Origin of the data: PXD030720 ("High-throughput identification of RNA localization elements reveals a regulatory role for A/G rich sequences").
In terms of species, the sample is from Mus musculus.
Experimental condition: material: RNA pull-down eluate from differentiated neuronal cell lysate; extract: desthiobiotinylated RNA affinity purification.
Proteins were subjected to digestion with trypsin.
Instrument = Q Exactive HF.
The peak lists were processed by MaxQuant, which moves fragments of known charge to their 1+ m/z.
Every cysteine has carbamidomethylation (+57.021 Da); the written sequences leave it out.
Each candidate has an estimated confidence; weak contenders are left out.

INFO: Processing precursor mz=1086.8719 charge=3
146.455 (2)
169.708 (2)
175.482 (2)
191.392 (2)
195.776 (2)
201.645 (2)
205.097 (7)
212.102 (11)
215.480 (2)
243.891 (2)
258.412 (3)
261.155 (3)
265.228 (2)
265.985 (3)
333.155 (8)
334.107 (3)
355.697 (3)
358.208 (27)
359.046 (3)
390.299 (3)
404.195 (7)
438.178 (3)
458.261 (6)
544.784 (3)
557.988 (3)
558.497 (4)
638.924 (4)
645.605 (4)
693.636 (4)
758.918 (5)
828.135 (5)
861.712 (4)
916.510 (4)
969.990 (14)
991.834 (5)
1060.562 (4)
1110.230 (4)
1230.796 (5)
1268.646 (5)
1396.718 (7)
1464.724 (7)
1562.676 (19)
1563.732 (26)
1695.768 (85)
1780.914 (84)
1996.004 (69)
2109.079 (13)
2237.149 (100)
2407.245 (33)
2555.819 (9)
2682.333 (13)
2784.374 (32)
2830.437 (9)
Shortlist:
1) FGQAATM[Oxidation]EGIGAIGGTPPAFNRPAPGAEFAPNK (90%)
Modified residues: oxidation on M7
Molecular formula: C145H220N40O44S
Precursor error: +0.3 ppm
Matched intensity: 60%
Bonds covered: 13 of 32
Protein: Non-POU domain-containing octamer-binding protein (Nono, Q99K48)
Species: Mus musculus
Observed mass: 3257.594 Da
Residues the ladder does not order: F1-G2, T6-M7, G9-I10, G11-A12, G15-T16, P17-A30, N32-K33
Annotation: y2+ = 261.155 | y3+ = 358.208 | y17+ = 1780.914 | y19++ = 969.990 | y20+ = 1996.004 | y21+ = 2109.079 | y23+ = 2237.149 | y25+ = 2407.245 | y26++ = 1268.646 | y28+ = 2784.374 | b2+ = 205.097 | b3+ = 333.155 | b4+ = 404.195 | internal PN = 212.102 | internal M[Oxidation]EG = 334.107